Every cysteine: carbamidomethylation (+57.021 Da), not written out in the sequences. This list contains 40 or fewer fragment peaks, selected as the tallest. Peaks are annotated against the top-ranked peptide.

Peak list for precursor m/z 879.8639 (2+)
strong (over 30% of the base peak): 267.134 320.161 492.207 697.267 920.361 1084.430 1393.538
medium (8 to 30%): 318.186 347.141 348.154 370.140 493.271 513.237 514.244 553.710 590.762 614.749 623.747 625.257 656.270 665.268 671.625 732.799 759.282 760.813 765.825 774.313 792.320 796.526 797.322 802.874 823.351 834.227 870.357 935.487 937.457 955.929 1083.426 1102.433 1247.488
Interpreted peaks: 267.134 [y(2)]; 513.237 [y(4)]; 320.161 [b(3)]; 492.207 [b(5)]; 920.361 [b(9)]; 1083.426 [b(10)]; 1393.538 [b(12)]
Ranked matches:
#1 GYVGDPSDEYYM(+15.99)VTF | secure
Modifications: oxidation on M12 | Formula: C80H107N15O28S | Precursor error: +0.1 ppm | Matched intensity: 35% | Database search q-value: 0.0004 | Protein: Periplasmic binding protein/LacI transcriptional regulator (Cthe_0393, A3DCF2) | Protein positions: 33-47 | Taxon: Acetivibrio thermocellus | Observed mass: 1757.713 Da | Peptide ends: one end was not made by the enzyme | Order not fixed by the main ion series: G1-V3, G4-D5, P6-E9, T14-F15

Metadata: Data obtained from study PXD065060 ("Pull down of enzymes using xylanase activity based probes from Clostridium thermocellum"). Sample from Acetivibrio thermocellus DSM 2360. Enzymatic digestion was performed using trypsin. Tandem mass spectra were obtained on timsTOF HT.